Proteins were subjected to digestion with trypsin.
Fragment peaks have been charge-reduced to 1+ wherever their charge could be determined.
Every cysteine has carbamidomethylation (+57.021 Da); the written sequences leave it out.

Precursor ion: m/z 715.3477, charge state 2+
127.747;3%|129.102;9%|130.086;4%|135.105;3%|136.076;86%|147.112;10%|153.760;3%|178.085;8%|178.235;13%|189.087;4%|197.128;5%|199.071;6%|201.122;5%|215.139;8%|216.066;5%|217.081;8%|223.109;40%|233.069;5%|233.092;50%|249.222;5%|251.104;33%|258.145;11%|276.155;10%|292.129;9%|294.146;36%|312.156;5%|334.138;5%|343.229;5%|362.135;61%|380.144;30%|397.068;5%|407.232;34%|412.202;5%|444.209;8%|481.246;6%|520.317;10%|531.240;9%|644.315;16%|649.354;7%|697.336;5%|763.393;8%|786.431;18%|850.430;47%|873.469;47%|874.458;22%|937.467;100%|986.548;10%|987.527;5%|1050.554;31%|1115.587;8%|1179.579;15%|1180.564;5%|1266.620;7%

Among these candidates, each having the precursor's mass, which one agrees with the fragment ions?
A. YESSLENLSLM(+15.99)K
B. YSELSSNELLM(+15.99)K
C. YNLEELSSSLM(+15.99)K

B. Count the b and y ions that match: 7 for A, 13 for B and 4 for C.

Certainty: 99%
Fragment annotation:
129.102: y1-H2O
130.086: y1-NH3
136.076: Y immonium
147.112: y1
189.087: internal SE-CO
199.071: internal SE-H2O
201.122: internal LS
217.081: internal SE
223.109: a2
233.092: b2-H2O
251.104: b2
294.146: y2
362.135: b3-H2O
380.144: b3
407.232: y3
444.209: internal SNEL
520.317: y4
649.354: y5
763.393: y6
786.431: y7-CH4SO
850.430: y7
873.469: y8-CH4SO
937.467: y8
986.548: y9-CH4SO
1050.554: y9
1115.587: y10-CH4SO
1179.579: y10
1266.620: y11